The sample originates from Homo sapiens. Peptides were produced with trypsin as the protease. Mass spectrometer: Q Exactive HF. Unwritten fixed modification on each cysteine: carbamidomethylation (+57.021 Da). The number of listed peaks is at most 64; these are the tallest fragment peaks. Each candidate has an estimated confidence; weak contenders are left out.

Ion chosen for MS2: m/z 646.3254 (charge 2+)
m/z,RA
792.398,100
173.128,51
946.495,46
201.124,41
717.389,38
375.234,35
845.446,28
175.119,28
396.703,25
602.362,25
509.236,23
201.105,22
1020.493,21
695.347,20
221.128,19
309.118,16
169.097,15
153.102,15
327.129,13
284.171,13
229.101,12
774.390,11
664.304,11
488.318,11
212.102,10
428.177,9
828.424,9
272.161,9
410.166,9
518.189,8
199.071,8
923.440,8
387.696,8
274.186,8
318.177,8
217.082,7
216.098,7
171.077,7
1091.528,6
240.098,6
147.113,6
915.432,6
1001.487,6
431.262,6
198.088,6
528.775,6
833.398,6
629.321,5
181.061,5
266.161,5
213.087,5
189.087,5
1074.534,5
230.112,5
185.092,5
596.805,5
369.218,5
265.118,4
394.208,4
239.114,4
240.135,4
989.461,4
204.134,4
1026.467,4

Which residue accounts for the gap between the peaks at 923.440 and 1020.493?
The residue mass of proline (P) is 97.053, which matches the gap of 97.053.

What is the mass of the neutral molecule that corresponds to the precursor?
The expression (m/z − 1.00728) × 2 evaluates to 1290.636 Da.

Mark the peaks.
147.113 -> y1, 284.171 -> y2, 695.347 -> y6, 792.398 -> y7, 396.703 -> y7++, 923.440 -> y8, 1020.493 -> y9, 1091.528 -> y10, 201.124 -> b2, 272.161 -> b3, 369.218 -> b4, 266.161 -> y2-H2O, 774.390 -> y7-H2O, 387.696 -> y7-H2O++, 173.128 -> a2, 394.208 -> PPAQ internal, 509.236 -> PPAQD internal

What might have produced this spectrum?
  TVAPMPPAQDHK, probable
Looks chimeric with: ESQTQDNITVR/2 at m/z 645.82, with 175.119 -> y1, 217.082 -> b2, 274.186 -> y2, 375.234 -> y3, 488.318 -> y4, 602.362 -> y5, 717.389 -> y6, 845.446 -> y7, 946.495 -> y8